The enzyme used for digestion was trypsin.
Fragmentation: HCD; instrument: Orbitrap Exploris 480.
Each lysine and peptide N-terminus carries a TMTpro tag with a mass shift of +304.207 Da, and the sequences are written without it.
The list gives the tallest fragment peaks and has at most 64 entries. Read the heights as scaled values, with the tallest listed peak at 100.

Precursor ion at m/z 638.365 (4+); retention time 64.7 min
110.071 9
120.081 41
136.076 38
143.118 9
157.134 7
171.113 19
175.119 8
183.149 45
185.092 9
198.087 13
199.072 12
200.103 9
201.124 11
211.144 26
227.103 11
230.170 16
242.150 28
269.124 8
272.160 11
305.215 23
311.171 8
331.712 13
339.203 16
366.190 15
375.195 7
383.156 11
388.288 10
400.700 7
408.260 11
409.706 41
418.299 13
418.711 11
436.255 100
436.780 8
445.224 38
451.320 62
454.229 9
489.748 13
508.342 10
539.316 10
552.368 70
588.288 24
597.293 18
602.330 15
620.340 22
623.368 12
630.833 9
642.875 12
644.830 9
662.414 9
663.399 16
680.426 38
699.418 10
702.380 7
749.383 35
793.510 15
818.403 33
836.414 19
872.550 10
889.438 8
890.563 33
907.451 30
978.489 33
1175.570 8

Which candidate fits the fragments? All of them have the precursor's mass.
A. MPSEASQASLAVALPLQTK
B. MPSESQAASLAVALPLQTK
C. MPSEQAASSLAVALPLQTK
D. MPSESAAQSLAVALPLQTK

D fits best.

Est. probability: 0.99
Assignments: 143.12 = AV-CO internal; 171.11 = AV internal; 183.15 = LP-CO internal; 185.09 = PS internal; 200.10 = AQ internal; 201.12 = SL internal; 211.14 = LP internal; 242.15 = LQ internal; 272.16 = SLA internal; 305.22 = whole tag; 331.71 = y3-H2O^2; 339.20 = PLQ internal; 408.26 = a1; 436.26 = b1; 436.78 = y5-H2O^2; 451.32 = y1; 552.37 = y2; 602.33 = b3-H2O; 620.34 = b3; 662.41 = y3-H2O; 663.40 = y3-NH3; 680.43 = y3; 749.38 = b4; 793.51 = y4; 818.40 = b5-H2O; 836.41 = b5; 872.55 = y5-H2O; 889.44 = b6-H2O; 890.56 = y5; 907.45 = b6; 978.49 = b7; 1175.57 = b9-H2O